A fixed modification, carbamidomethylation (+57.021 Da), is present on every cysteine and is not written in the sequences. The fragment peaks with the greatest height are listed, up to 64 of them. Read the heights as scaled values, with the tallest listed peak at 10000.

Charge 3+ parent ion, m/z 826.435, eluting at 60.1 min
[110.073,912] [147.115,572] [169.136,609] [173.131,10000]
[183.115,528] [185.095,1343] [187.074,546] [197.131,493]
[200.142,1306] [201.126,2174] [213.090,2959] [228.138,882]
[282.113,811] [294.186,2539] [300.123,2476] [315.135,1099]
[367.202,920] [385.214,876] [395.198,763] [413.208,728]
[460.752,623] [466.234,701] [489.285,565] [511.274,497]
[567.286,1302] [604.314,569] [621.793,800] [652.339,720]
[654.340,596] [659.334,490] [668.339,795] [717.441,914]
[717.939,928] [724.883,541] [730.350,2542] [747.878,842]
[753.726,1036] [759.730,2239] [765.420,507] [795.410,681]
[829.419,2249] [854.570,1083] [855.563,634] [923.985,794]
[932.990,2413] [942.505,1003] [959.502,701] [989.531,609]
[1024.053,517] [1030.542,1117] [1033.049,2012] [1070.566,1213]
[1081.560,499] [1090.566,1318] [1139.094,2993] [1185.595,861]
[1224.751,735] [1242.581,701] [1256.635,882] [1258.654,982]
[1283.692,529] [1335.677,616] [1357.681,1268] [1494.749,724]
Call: SIPDSIGTVLHTADGAIVYTGDFK
P(correct): 99%
Could also be: none found
Molecular formula: C111H173N27O37
Monoisotopic mass: 2476.2486 Da
Share of listed intensity explained: 73%
Cleavages seen: 17 of 23
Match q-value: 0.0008
Peptide ends: one end was not made by the enzyme
Residues whose order the peaks leave open: S1-I2, G7-L10, G15-A16, G21-D22
Marked peaks: 147.115 -> y1 | 294.186 -> y2 | 466.234 -> y4 | 567.286 -> y5 | 730.350 -> y6 | 829.419 -> y7 | 942.505 -> y8 | 1070.566 -> y10 | 1185.595 -> y11 | 1256.635 -> y12 | 1357.681 -> y13 | 1494.749 -> y14 | 747.878 -> y14²⁺ | 932.990 -> y18²⁺ | 989.531 -> y19²⁺ | 1033.049 -> y20²⁺ | 1090.566 -> y21²⁺ | 1139.094 -> y22²⁺ | 759.730 -> y22³⁺ | 201.126 -> b2 | 413.208 -> b4 | 795.410 -> y15-H2O²⁺ | 923.985 -> y18-H2O²⁺ | 1081.560 -> y21-H2O²⁺ | 183.115 -> b2-H2O | 395.198 -> b4-H2O | 652.339 -> b7-H2O | 173.131 -> a2 | 385.214 -> a4 | 185.095 -> internal PD-CO | 187.074 -> internal AD | 213.090 -> internal PD | 282.113 -> internal PDS-H2O | 300.123 -> internal PDS | 315.135 -> internal ADGA | 110.073 -> imm(H)

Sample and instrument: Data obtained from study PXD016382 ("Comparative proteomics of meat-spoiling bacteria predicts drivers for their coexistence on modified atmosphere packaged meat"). Experimental condition: material: bacterial cells; medium: meat simulation medium; time: exponential growth phase. The sample was digested using trypsin. The spectra come from Q Exactive HF-X, and fragmentation was by HCD.